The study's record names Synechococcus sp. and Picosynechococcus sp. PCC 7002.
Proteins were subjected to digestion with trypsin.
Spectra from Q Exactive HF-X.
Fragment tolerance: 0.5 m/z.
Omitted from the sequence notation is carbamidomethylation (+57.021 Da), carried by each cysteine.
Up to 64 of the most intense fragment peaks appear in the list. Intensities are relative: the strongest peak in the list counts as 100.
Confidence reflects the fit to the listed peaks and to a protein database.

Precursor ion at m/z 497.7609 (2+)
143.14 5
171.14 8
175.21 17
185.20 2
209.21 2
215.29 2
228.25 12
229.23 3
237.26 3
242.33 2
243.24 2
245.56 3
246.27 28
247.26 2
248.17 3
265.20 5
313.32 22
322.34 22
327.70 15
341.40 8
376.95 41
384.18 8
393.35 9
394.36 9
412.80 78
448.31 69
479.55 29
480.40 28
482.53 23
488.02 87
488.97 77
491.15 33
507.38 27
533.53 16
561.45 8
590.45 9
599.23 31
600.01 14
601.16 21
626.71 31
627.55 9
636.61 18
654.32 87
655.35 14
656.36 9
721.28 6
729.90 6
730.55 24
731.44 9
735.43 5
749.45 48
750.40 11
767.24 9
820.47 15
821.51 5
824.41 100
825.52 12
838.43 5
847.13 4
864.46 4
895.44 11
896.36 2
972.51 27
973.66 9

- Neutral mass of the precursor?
  993.507 Da, where the mass equals 2 times (m/z − 1.00728).

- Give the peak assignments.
  175.21  y1 +R
322.34  y2 +F
393.35  y3 +A
507.38  y4 +N
654.32  y5 +M(+15.99)
327.70  y5++
767.24  y6 +L
384.18  y6++
824.41  y7 +G
412.80  y7++
895.44  y8 +A
448.31  y8++
171.14  b2 +VA
228.25  b3 +G
341.40  b4 +L
820.47  b8
143.14  a2
821.51  b8 iso1
825.52  y7 iso1
896.36  y8 iso1

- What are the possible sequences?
  1) VAGLM(+15.99)NAFR (0.99)